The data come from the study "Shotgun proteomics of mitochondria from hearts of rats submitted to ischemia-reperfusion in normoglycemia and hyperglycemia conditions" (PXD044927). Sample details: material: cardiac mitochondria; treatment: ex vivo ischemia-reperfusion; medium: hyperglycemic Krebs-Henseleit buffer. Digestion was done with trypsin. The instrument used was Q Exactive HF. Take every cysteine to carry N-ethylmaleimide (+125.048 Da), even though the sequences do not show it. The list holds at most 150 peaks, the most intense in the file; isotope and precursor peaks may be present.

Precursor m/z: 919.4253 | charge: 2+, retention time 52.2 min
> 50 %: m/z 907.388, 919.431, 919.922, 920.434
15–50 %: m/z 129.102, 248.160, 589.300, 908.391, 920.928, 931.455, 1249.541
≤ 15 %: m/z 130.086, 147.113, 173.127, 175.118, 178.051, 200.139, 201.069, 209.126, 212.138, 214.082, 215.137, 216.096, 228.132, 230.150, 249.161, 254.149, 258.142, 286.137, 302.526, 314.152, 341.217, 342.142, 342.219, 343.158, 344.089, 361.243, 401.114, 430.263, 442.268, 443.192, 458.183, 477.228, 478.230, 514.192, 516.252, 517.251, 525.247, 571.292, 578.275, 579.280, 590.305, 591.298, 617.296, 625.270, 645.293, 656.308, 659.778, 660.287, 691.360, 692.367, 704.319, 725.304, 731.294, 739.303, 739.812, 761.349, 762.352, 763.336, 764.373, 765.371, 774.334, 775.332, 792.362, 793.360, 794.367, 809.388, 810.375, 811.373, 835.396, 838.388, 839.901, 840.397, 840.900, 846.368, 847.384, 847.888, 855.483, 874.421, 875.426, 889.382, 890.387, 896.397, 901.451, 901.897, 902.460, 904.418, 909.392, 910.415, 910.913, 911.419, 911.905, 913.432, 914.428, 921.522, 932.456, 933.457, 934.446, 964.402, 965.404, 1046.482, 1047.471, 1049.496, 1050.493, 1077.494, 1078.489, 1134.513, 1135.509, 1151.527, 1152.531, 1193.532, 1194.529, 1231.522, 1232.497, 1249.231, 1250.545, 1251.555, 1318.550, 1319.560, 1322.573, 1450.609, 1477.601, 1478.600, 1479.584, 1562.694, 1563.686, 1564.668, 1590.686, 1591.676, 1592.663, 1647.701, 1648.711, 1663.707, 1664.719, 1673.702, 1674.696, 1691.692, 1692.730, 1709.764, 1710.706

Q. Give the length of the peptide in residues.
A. Residue count: 16.

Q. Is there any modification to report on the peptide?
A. Yes. What should be reported: deamidation on N8.

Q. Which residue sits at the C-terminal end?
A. K, that is, lysine.

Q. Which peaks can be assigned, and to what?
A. 147.113 = y1 +K; 248.160 = y2 +T; 361.243 = y3 +L; 589.300 = y4 +C; 761.349 = y6 +GD; 931.455 = y8 +GL; 1046.482 = y9 +N(+0.98); 516.252 = b5; 645.293 = b6 +E; 792.362 = b7 +F; 907.388 = b8 +N(+0.98); 964.402 = b9 +G; 1077.494 = b10 +L; 1134.513 = b11 +G; 1249.541 = b12 +D; 625.270 = b12++; 1477.601 = b13 +C; 739.303 = b13++; 1590.686 = b14 +L; 846.368 = b15++ +T; 129.102 = y1-H2O; 130.086 = y1-NH3; 230.150 = y2-H2O; 571.292 = y4-H2O; 838.388 = y14-H2O++; 214.082 = b3-H2O; 342.142 = b4-H2O; 889.382 = b8-H2O; 1231.522 = b12-H2O; 1674.696 = b15-NH3; 617.296 = a6; 1049.496 = a10; 1562.694 = a14; 910.415 = p-H2O++; 215.137 = int LT; 216.096 = int SQ; 228.132 = int GLG; 286.137 = int N(+0.98)GL; 343.158 = int N(+0.98)GLG; 344.089 = int DC; 401.114 = int GDC; 443.192 = int CLT; 514.192 = int LGDC; 249.161 = y2 13C; 517.251 = b5 13C; 590.305 = y4 13C; 762.352 = y6 13C; 793.360 = b7 13C; 794.367 = b7 13C2; 890.387 = b8-H2O 13C; 908.391 = b8 13C; 909.392 = b8 13C2; 910.913 = p-H2O++ 13C; 911.419 = p-H2O++ 13C2; 932.456 = y8 13C; 933.457 = y8 13C2; 965.404 = b9 13C; 1050.493 = a10 13C; 1078.489 = b10 13C; 1135.509 = b11 13C; 1250.545 = b12 13C; 1251.555 = b12 13C2; 1478.600 = b13 13C; 1563.686 = a14 13C; 1591.676 = b14 13C

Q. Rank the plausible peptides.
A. GSSQREFN(+0.98)GLGDCLTK
Match probability: 99%

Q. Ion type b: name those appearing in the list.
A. b5, b6, b7, b8, b9, b10, b11, b12, b13, b14 and b15.